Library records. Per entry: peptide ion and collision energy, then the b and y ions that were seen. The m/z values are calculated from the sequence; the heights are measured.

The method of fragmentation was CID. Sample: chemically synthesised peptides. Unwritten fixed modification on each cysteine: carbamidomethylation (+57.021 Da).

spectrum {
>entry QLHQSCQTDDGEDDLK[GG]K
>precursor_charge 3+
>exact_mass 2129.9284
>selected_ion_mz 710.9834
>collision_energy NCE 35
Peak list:
* (242.150,0.02) b(2)
* (251.671,0.02) y(3)^2+
* (297.653,0.05) b(5)^2+
* (309.184,0.02) y(4)^2+
* (366.698,0.02) y(5)^2+
* (377.669,0.08) b(6)^2+
* (379.209,0.08) b(3)
* (389.251,0.28) y(2)
* (431.219,0.06) y(6)^2+
* (441.698,0.05) b(7)^2+
* (459.730,0.52) y(7)^2+
* (492.222,0.09) b(8)^2+
* (502.335,0.37) y(3)
* (507.267,0.05) b(4)
* (517.243,0.43) y(8)^2+
* (549.735,0.14) b(9)^2+
* (574.757,0.28) y(9)^2+
* (594.299,0.06) b(5)
* (607.249,0.25) b(10)^2+
* (617.362,0.50) y(4)
* (625.281,0.44) y(10)^2+
* (635.759,0.09) b(11)^2+
* (689.310,0.11) y(11)^2+
* (732.389,1.00) y(5)
* (754.330,0.07) b(6)
* (757.794,0.11) b(13)^2+
* (769.325,0.15) y(12)^2+
* (812.841,0.24) y(13)^2+
* (815.308,0.14) b(14)^2+
* (861.431,0.32) y(6)
* (871.850,0.06) b(15)^2+
* (876.871,0.15) y(14)^2+
* (882.389,0.12) b(7)
* (918.453,0.77) y(7)
* (945.400,0.64) y(15)^2+
* (983.436,0.36) b(8)
* (992.919,0.29) b(16)^2+
* (1001.942,0.06) y(16)^2+
* (1033.480,0.58) y(8)
* (1098.463,0.07) b(9)
* (1148.507,0.38) y(9)
* (1213.490,0.05) b(10)
* (1249.554,0.19) y(10)
* (1377.613,0.01) y(11)
}

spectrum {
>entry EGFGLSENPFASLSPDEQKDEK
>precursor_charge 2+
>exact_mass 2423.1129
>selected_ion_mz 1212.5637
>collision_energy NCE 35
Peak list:
* (391.182,0.05) y(3)
* (504.245,0.02) b(5)
* (519.277,0.06) y(4)
* (591.277,0.02) b(6)
* (647.336,0.10) y(5)
* (720.320,0.03) b(7)
* (747.360,0.01) y(13)^2+
* (776.378,0.31) y(6)
* (795.886,0.02) y(14)^2+
* (834.363,0.07) b(8)
* (852.907,0.11) y(15)^2+
* (891.405,0.07) y(7)
* (917.429,0.04) y(16)^2+
* (931.416,0.03) b(9)
* (960.945,0.21) y(17)^2+
* (988.458,1.00) y(8)
* (1017.487,0.09) y(18)^2+
* (1045.997,0.11) y(19)^2+
* (1075.490,0.90) y(9)
* (1078.484,0.09) b(10)
* (1119.532,0.08) y(20)^2+
* (1139.511,0.08) b(21)^2+
* (1148.042,0.34) y(21)^2+
* (1149.521,0.28) b(11)
* (1188.574,0.23) y(10)
* (1236.553,0.04) b(12)
* (1275.606,0.68) y(11)
* (1346.643,0.29) y(12)
* (1349.637,0.09) b(13)
* (1436.669,0.15) b(14)
* (1493.712,0.07) y(13)
* (1590.765,0.66) y(14)
* (1648.749,0.07) b(16)
* (1704.807,0.20) y(15)
* (1777.792,0.03) b(17)
* (1833.850,0.05) y(16)
* (1905.850,0.02) b(18)
* (1920.882,0.06) y(17)
}

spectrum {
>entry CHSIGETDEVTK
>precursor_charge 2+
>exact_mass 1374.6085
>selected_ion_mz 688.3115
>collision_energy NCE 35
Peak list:
* (248.160,0.07) y(2)
* (298.097,0.47) b(2)
* (347.229,0.05) y(3)
* (385.129,0.13) b(3)
* (439.709,0.02) y(8)^2+
* (476.271,0.18) y(4)
* (498.213,0.13) b(4)
* (515.201,0.03) b(9)^2+
* (539.767,0.02) y(10)^2+
* (555.234,0.09) b(5)
* (564.735,0.04) b(10)^2+
* (591.298,0.06) y(5)
* (608.296,0.14) y(11)^2+
* (615.259,0.11) b(11)^2+
* (692.346,0.04) y(6)
* (785.325,0.03) b(7)
* (821.389,0.09) y(7)
* (878.410,0.68) y(8)
* (900.352,0.21) b(8)
* (991.494,0.40) y(9)
* (1029.394,0.08) b(9)
* (1078.526,1.00) y(10)
* (1128.463,0.15) b(10)
* (1229.510,0.07) b(11)
}

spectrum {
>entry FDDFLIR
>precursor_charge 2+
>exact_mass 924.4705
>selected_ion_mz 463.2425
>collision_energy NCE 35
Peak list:
* (175.119,0.11) y(1)
* (263.103,0.43) b(2)
* (288.203,0.22) y(2)
* (378.130,0.21) b(3)
* (401.287,0.31) y(3)
* (525.198,0.07) b(4)
* (548.355,0.23) y(4)
* (638.282,0.10) b(5)
* (663.382,1.00) y(5)
* (751.366,0.09) b(6)
* (778.409,0.19) y(6)
}

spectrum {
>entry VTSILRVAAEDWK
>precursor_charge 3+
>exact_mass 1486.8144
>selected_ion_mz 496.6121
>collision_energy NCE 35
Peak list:
* (201.123,0.13) b(2)
* (333.192,0.20) y(2)
* (335.716,0.03) b(6)^2+
* (360.172,0.01) y(6)^2+
* (385.250,0.03) b(7)^2+
* (401.239,0.01) b(4)
* (420.769,0.06) b(8)^2+
* (448.219,0.04) y(3)
* (456.287,0.03) b(9)^2+
* (487.756,0.13) y(8)^2+
* (514.324,0.03) b(5)
* (544.298,0.18) y(9)^2+
* (577.262,0.04) y(4)
* (578.322,0.11) b(11)^2+
* (600.840,0.15) y(10)^2+
* (644.356,1.00) y(11)^2+
* (648.299,0.08) y(5)
* (670.425,0.03) b(6)
* (671.362,0.04) b(12)^2+
* (694.880,0.34) y(12)^2+
* (719.336,0.03) y(6)
* (818.404,0.01) y(7)
* (840.530,0.01) b(8)
}

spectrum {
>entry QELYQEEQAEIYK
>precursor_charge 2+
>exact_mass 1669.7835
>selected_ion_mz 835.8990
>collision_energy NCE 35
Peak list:
* (258.108,0.05) b(2)
* (310.176,0.27) y(2)
* (371.193,0.19) b(3)
* (376.203,0.03) y(6)^2+
* (423.260,0.28) y(3)
* (440.724,0.02) y(7)^2+
* (505.245,0.02) y(8)^2+
* (534.256,0.16) b(4)
* (552.303,0.23) y(4)
* (569.275,0.06) y(9)^2+
* (623.340,0.28) y(5)
* (650.806,0.29) y(10)^2+
* (662.314,0.08) b(5)
* (707.348,0.17) y(11)^2+
* (751.398,0.33) y(6)
* (771.870,0.54) y(12)^2+
* (791.357,0.14) b(6)
* (880.441,0.56) y(7)
* (920.400,0.09) b(7)
* (1009.484,1.00) y(8)
* (1048.458,0.05) b(8)
* (1119.495,0.16) b(9)
* (1137.542,0.82) y(9)
* (1248.538,0.18) b(10)
* (1300.606,0.40) y(10)
* (1361.622,0.18) b(11)
* (1413.690,0.34) y(11)
* (1524.685,0.13) b(12)
* (1542.732,0.02) y(12)
}

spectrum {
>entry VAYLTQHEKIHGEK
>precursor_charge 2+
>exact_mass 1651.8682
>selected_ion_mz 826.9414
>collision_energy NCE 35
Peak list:
* (333.177,0.29) y(3)
* (334.176,0.14) b(3)
* (447.260,0.07) b(4)
* (470.236,0.50) y(4)
* (489.262,0.07) y(8)^2+
* (535.785,0.07) b(9)^2+
* (548.308,0.11) b(5)
* (583.320,0.57) y(5)
* (592.327,0.07) b(10)^2+
* (603.815,0.14) y(10)^2+
* (660.857,0.50) b(11)^2+
* (676.366,0.11) b(6)
* (689.367,0.18) b(12)^2+
* (711.415,0.68) y(6)
* (741.889,0.71) y(12)^2+
* (753.889,1.00) b(13)^2+
* (777.407,0.25) y(13)^2+
* (813.425,0.57) b(7)
* (840.457,0.29) y(7)
* (942.468,0.64) b(8)
* (977.516,0.61) y(8)
* (1070.563,0.32) b(9)
* (1105.575,0.11) y(9)
* (1183.647,0.36) b(10)
* (1206.623,0.54) y(10)
* (1319.707,0.11) y(11)
* (1320.706,0.43) b(11)
* (1377.727,0.11) b(12)
* (1506.770,0.04) b(13)
}

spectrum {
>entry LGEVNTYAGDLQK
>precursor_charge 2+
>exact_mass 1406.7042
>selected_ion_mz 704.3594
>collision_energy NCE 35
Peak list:
* (275.171,0.04) y(2)
* (300.155,0.21) b(3)
* (388.255,0.13) y(3)
* (397.706,0.02) y(7)^2+
* (399.224,0.21) b(4)
* (503.282,0.11) y(4)
* (513.267,0.10) b(5)
* (554.785,0.02) y(10)^2+
* (560.304,0.55) y(5)
* (614.314,0.10) b(6)
* (619.307,0.06) y(11)^2+
* (631.341,0.80) y(6)
* (647.817,0.08) y(12)^2+
* (777.378,0.12) b(7)
* (794.404,0.74) y(7)
* (848.415,0.11) b(8)
* (895.452,0.54) y(8)
* (905.436,0.03) b(9)
* (1009.495,1.00) y(9)
* (1020.463,0.12) b(10)
* (1108.563,0.28) y(10)
* (1133.547,0.04) b(11)
* (1237.606,0.02) y(11)
* (1261.606,0.09) b(12)
* (1294.627,0.03) y(12)
}

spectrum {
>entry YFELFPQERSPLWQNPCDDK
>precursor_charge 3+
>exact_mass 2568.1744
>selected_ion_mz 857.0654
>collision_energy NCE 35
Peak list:
* (311.139,0.05) b(2)
* (440.182,0.07) b(3)
* (531.719,0.02) y(8)^2+
* (537.197,0.01) y(4)
* (553.266,0.06) b(4)
* (634.250,0.05) y(5)
* (636.788,0.02) y(10)^2+
* (649.314,0.01) b(10)^2+
* (680.304,0.02) y(11)^2+
* (700.334,0.08) b(5)
* (748.293,0.07) y(6)
* (754.383,0.03) b(12)^2+
* (758.354,0.03) y(12)^2+
* (797.387,0.02) b(6)
* (822.875,0.02) y(13)^2+
* (847.422,0.11) b(13)^2+
* (876.352,0.03) y(7)
* (886.905,0.02) y(14)^2+
* (911.452,0.06) b(14)^2+
* (935.431,1.00) y(15)^2+
* (968.473,0.04) b(15)^2+
* (1008.965,0.61) y(16)^2+
* (1054.488,0.01) b(8)
* (1062.431,0.03) y(8)
* (1065.507,0.27) y(17)^2+
* (1097.015,0.01) b(17)^2+
* (1130.029,0.41) y(18)^2+
* (1154.528,0.04) b(18)^2+
* (1203.563,0.04) y(19)^2+
* (1212.042,0.01) b(19)^2+
* (1272.568,0.01) y(10)
}

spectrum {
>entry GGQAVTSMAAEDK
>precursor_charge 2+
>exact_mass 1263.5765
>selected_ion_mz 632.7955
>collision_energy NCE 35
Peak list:
* (243.109,0.09) b(3)
* (262.140,0.06) y(2)
* (314.146,0.15) b(4)
* (391.182,0.10) y(3)
* (413.214,0.35) b(5)
* (426.692,0.01) y(8)^2+
* (462.219,0.23) y(4)
* (511.745,0.02) y(10)^2+
* (514.262,0.20) b(6)
* (533.257,0.22) y(5)
* (575.774,0.13) y(11)^2+
* (601.294,0.10) b(7)
* (604.285,0.02) y(12)^2+
* (664.297,0.16) y(6)
* (732.334,0.09) b(8)
* (751.329,0.35) y(7)
* (803.372,0.16) b(9)
* (852.377,1.00) y(8)
* (874.409,0.14) b(10)
* (951.445,0.33) y(9)
* (1003.451,0.09) b(11)
* (1022.482,0.16) y(10)
* (1118.478,0.04) b(12)
}

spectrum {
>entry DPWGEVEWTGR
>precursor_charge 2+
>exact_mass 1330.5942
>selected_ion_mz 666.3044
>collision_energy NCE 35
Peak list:
* (213.087,0.02) b(2)
* (232.140,0.11) y(2)
* (324.659,0.01) y(5)^2+
* (333.188,0.18) y(3)
* (374.193,0.01) y(6)^2+
* (399.166,0.29) b(3)
* (456.188,0.09) b(4)
* (519.267,0.49) y(4)
* (560.265,0.74) y(9)^2+
* (585.230,0.34) b(5)
* (608.791,0.29) y(10)^2+
* (648.310,1.00) y(5)
* (684.299,0.29) b(6)
* (747.378,0.49) y(6)
* (813.341,0.28) b(7)
* (876.421,0.27) y(7)
* (933.442,0.88) y(8)
* (999.421,0.12) b(8)
* (1100.468,0.10) b(9)
* (1119.522,0.22) y(9)
* (1157.490,0.08) b(10)
}

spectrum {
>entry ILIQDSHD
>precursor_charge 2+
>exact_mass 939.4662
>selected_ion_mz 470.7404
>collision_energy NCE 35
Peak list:
* (227.175,0.46) b(2)
* (271.104,0.03) y(2)
* (340.259,0.11) b(3)
* (358.136,0.33) y(3)
* (404.222,0.10) b(7)^2+
* (414.198,0.04) y(7)^2+
* (583.345,0.09) b(5)
* (601.221,0.28) y(5)
* (714.305,1.00) y(6)
* (827.389,0.07) y(7)
}

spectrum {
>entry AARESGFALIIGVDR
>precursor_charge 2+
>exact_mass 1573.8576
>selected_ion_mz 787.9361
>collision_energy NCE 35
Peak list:
* (299.183,0.10) b(3)
* (360.177,0.10) b(7)^2+
* (389.214,0.10) y(3)
* (393.248,0.05) y(7)^2+
* (395.696,0.05) b(8)^2+
* (428.225,0.19) b(4)
* (428.766,0.24) y(8)^2+
* (446.236,0.29) y(4)
* (452.238,0.05) b(9)^2+
* (502.300,0.14) y(9)^2+
* (515.257,0.19) b(5)
* (530.811,0.10) y(10)^2+
* (559.320,0.33) y(5)
* (565.322,0.05) b(11)^2+
* (572.279,0.14) b(6)
* (574.327,0.24) y(11)^2+
* (593.833,0.10) b(12)^2+
* (638.848,0.48) y(12)^2+
* (643.367,0.33) b(13)^2+
* (672.404,0.52) y(6)
* (700.880,0.19) b(14)^2+
* (716.899,0.81) y(13)^2+
* (719.347,0.14) b(7)
* (752.418,0.76) y(14)^2+
* (856.525,0.19) y(8)
* (903.468,0.19) b(9)
* (1003.594,0.19) y(9)
* (1016.552,0.24) b(10)
* (1060.615,0.24) y(10)
* (1129.636,0.29) b(11)
* (1147.647,0.24) y(11)
* (1186.658,0.10) b(12)
* (1276.690,0.24) y(12)
* (1285.726,0.14) b(13)
* (1400.753,1.00) b(14)
}

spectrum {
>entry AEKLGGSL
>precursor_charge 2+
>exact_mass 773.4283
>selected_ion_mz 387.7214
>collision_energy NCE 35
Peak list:
* (132.102,0.05) y(1)
* (201.087,0.37) b(2)
* (219.134,0.03) y(2)
* (276.155,0.02) y(3)
* (322.174,0.02) b(7)^2+
* (329.182,0.05) b(3)
* (333.177,0.03) y(4)
* (352.203,0.01) y(7)^2+
* (442.266,0.06) b(4)
* (446.261,0.11) y(5)
* (499.287,0.04) b(5)
* (556.309,0.07) b(6)
* (574.356,1.00) y(6)
* (643.341,0.14) b(7)
* (703.398,0.07) y(7)
}